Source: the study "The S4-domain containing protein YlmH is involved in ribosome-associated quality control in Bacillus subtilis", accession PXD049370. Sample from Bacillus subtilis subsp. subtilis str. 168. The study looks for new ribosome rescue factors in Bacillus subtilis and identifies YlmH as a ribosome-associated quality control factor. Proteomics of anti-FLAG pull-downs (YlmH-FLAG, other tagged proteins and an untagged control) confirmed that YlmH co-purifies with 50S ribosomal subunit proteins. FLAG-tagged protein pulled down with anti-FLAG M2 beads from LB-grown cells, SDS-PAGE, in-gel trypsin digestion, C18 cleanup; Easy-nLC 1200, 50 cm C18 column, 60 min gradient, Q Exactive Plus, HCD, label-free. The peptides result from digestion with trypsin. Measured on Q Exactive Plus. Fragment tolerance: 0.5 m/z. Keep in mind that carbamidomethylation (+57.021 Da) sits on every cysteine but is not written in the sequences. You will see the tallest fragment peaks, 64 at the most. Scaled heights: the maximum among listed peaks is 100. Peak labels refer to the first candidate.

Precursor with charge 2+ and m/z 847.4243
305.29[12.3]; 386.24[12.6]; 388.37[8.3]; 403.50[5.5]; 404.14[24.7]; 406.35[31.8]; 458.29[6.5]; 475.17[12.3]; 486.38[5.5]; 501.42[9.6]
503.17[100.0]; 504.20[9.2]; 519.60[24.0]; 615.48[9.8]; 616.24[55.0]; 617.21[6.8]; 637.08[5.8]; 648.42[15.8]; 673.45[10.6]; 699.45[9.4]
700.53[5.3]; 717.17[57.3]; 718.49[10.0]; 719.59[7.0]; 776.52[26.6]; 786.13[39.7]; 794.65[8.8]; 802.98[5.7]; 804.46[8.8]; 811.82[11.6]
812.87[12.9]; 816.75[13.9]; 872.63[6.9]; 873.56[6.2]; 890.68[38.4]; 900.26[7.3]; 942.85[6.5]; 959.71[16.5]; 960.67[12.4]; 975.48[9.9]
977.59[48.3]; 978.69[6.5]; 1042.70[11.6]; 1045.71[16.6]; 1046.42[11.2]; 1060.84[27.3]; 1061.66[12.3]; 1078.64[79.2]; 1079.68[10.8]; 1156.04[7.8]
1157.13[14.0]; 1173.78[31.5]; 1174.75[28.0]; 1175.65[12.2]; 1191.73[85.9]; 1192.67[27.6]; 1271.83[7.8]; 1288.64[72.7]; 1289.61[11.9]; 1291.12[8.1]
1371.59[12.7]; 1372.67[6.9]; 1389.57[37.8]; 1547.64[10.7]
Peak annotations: y3 305.29, y4 406.35, y5 519.60, y6 648.42, y8 776.52, y9 890.68, y10 977.59, y11 1078.64, y12 1191.73, b3 404.14, b4 503.17, b5 616.24, b6 717.17, b7 804.46, b9 975.48, b10 1046.42, b12 1288.64, b13 1389.57, b15 1547.64, y4-H2O 388.37, y5-H2O 501.42, y9-H2O 872.63, y13-H2O 2+ 637.08, b3-H2O 386.24, b4-NH3 486.38, b6-H2O 699.45, b12-NH3 1271.83, b13-H2O 1371.59, a4 475.17, b4 M+1 504.20, b5 M+1 617.21, y10 M+1 978.69, y11 M+1 1079.68, y12 M+1 1192.67, b12 M+1 1289.61
Sequence: [Formyl]-FNNVLTSNGAEITGTK
P(correct): 90%
PTMs: formylation on the N-terminus
Calculated monoisotopic mass: 1692.8319 Da
Explained intensity: 71%
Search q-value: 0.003
Source protein: Small ribosomal subunit protein bS6 (rpsF, P21468)
Protein's organism: Bacillus subtilis
Measured neutral mass: 1692.834 Da
Order taken from the database: F1-N3, G14-T15